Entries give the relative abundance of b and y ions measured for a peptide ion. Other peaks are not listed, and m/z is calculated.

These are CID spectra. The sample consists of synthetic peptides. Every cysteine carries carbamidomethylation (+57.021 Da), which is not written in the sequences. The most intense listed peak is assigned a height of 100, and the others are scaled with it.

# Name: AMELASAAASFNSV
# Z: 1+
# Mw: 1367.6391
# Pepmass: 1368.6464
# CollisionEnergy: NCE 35
m/z, height, label
445.212, 1, b(4)
516.249, 2, b(5)
553.262, 2, y(5)
603.281, 2, b(6)
624.299, 1, y(6)
674.318, 11, b(7)
695.336, 10, y(7)
745.355, 30, b(8)
766.373, 7, y(8)
816.392, 43, b(9)
853.405, 12, y(9)
903.424, 26, b(10)
924.442, 5, y(10)
1037.526, 6, y(11)
1050.492, 15, b(11)
1164.535, 26, b(12)
1166.569, 4, y(12)
1251.567, 100, b(13)

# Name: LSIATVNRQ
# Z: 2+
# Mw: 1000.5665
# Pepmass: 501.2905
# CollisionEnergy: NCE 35
m/z, height, label
147.076, 3, y(1)
201.123, 12, b(2)
258.648, 3, y(4) 2+
303.178, 7, y(2)
309.172, 3, y(5) 2+
314.207, 11, b(3)
344.690, 3, y(6) 2+
385.245, 29, b(4)
401.233, 39, y(7) 2+
417.220, 56, y(3)
428.256, 11, b(8) 2+
444.749, 9, y(8) 2+
486.292, 20, b(5)
516.289, 46, y(4)
585.361, 22, b(6)
617.337, 100, y(5)
688.374, 72, y(6)
699.404, 3, b(7)
801.458, 23, y(7)
855.505, 39, b(8)
888.490, 6, y(8)

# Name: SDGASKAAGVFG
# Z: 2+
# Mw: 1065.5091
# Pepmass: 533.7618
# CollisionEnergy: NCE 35
m/z, height, label
203.066, 4, b(2)
223.108, 53, y(2)
260.088, 5, b(3)
322.176, 2, y(3)
331.125, 7, b(4)
344.667, 2, b(8) 2+
379.198, 9, y(4)
404.222, 1, y(9) 2+
418.157, 5, b(5)
422.712, 9, b(10) 2+
432.732, 5, y(10) 2+
450.235, 5, y(5)
490.246, 4, y(11) 2+
496.246, 50, b(11) 2+
521.272, 4, y(6)
546.252, 3, b(6)
617.289, 5, b(7)
649.367, 7, y(7)
688.326, 23, b(8)
736.399, 25, y(8)
745.348, 4, b(9)
807.436, 4, y(9)
844.416, 100, b(10)
864.457, 14, y(10)

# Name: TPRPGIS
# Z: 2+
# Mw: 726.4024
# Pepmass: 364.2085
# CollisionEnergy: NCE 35
m/z, height, label
106.050, 10, y(1)
199.108, 5, b(2)
219.134, 3, y(2)
276.155, 3, y(3)
311.687, 33, b(6) 2+
313.685, 40, y(6) 2+
355.209, 88, b(3)
373.208, 20, y(4)
509.283, 22, b(5)
529.309, 12, y(5)
622.367, 100, b(6)
626.362, 9, y(6)

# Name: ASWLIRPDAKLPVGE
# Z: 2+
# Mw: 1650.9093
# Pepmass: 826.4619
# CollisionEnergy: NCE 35
m/z, height, label
304.150, 2, y(3)
345.156, 5, b(3)
401.203, 66, y(4)
412.742, 2, b(7) 2+
458.240, 7, b(4)
470.256, 1, b(8) 2+
514.287, 21, y(5)
541.304, 2, y(10) 2+
569.822, 2, b(10) 2+
571.324, 4, b(5)
597.846, 3, y(11) 2+
626.364, 17, b(11) 2+
642.382, 4, y(6)
654.388, 4, y(12) 2+
674.890, 5, b(12) 2+
713.419, 34, y(7)
724.425, 18, b(13) 2+
727.425, 36, b(6)
747.427, 9, y(13) 2+
752.935, 11, b(14) 2+
790.943, 4, y(14) 2+
925.499, 16, y(9)
939.505, 71, b(8)
1010.542, 13, b(9)
1081.600, 14, y(10)
1138.637, 48, b(10)
1194.684, 8, y(11)
1251.721, 100, b(11)
1307.768, 4, y(12)

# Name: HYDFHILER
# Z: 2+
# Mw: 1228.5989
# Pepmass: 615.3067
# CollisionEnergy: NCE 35
m/z, height, label
175.119, 1, y(1)
301.130, 33, b(2)
304.162, 4, y(2)
407.732, 6, y(6) 2+
416.156, 10, b(3)
417.246, 11, y(3)
465.246, 2, y(7) 2+
528.251, 2, b(8) 2+
530.330, 12, y(4)
546.777, 33, y(8) 2+
563.225, 9, b(4)
667.389, 20, y(5)
700.284, 6, b(5)
813.368, 8, b(6)
814.457, 38, y(6)
926.452, 4, b(7)
929.484, 100, y(7)
1055.495, 8, b(8)
1092.547, 36, y(8)

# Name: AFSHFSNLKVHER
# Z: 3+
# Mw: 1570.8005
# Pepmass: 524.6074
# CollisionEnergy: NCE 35
m/z, height, label
175.119, 5, y(1)
219.113, 6, b(2)
221.114, 3, y(3) 2+
270.648, 4, y(4) 2+
304.162, 4, y(2)
306.145, 2, b(3)
334.696, 2, y(5) 2+
339.156, 1, b(6) 2+
391.238, 2, y(6) 2+
396.177, 2, b(7) 2+
441.220, 16, y(3)
443.204, 7, b(4)
448.259, 1, y(7) 2+
491.775, 22, y(8) 2+
516.767, 7, b(9) 2+
540.289, 28, y(4)
565.309, 42, y(9) 2+
566.301, 9, b(10) 2+
590.272, 7, b(5)
633.839, 26, y(10) 2+
634.830, 6, b(11) 2+
668.384, 10, y(5)
677.304, 100, b(6)
699.352, 9, b(12) 2+
750.889, 4, y(12) 2+
791.347, 5, b(7)
904.431, 11, b(8)
982.543, 1, y(8)
1032.526, 2, b(9)
1129.611, 2, y(9)

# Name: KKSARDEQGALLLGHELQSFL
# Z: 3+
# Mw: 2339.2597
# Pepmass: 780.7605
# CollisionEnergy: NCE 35
m/z, height, label
279.170, 5, y(2)
366.202, 3, y(3)
408.222, 1, b(7) 2+
415.266, 2, b(4)
437.227, 2, y(7) 2+
472.251, 1, b(8) 2+
494.261, 3, y(4)
522.280, 2, y(9) 2+
536.281, 5, b(10) 2+
571.367, 2, b(5)
578.822, 5, y(10) 2+
592.823, 12, b(11) 2+
607.345, 4, y(5)
635.364, 2, y(11) 2+
649.365, 24, b(12) 2+
670.882, 2, y(12) 2+
686.394, 5, b(6)
699.393, 7, y(13) 2+
705.907, 42, b(13) 2+
734.418, 5, b(14) 2+
736.388, 4, y(6)
763.422, 16, y(14) 2+
802.947, 5, b(15) 2+
815.437, 2, b(7)
867.468, 7, b(16) 2+
873.446, 3, y(7)
924.010, 44, b(17) 2+
930.468, 9, y(8)
943.496, 2, b(8)
963.508, 2, y(17) 2+
988.040, 100, b(18) 2+
999.026, 2, y(18) 2+
1000.517, 2, b(9)
1031.556, 70, b(19) 2+
1042.542, 6, y(19) 2+
1043.552, 8, y(9)
1071.554, 3, b(10)
1105.090, 35, b(20) 2+
1106.590, 18, y(20) 2+
1156.636, 2, y(10)
1269.720, 1, y(11)

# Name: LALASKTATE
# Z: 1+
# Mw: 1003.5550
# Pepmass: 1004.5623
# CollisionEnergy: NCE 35
m/z, height, label
369.250, 5, b(4)
421.193, 1, y(4)
456.282, 18, b(5)
549.288, 9, y(5)
584.377, 32, b(6)
636.320, 28, y(6)
685.424, 81, b(7)
707.357, 9, y(7)
756.461, 77, b(8)
820.441, 14, y(8)
857.509, 100, b(9)
891.478, 4, y(9)

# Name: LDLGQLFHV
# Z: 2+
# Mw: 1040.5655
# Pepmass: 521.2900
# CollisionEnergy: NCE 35
m/z, height, label
229.118, 46, b(2)
255.145, 30, y(2)
322.182, 2, y(5) 2+
342.202, 22, b(3)
399.224, 9, b(4)
402.214, 45, y(3)
407.235, 55, y(7) 2+
462.751, 28, b(8) 2+
515.298, 40, y(4)
527.282, 6, b(5)
640.366, 20, b(6)
643.356, 20, y(5)
700.378, 96, y(6)
787.435, 16, b(7)
813.462, 100, y(7)
924.494, 4, b(8)
928.489, 13, y(8)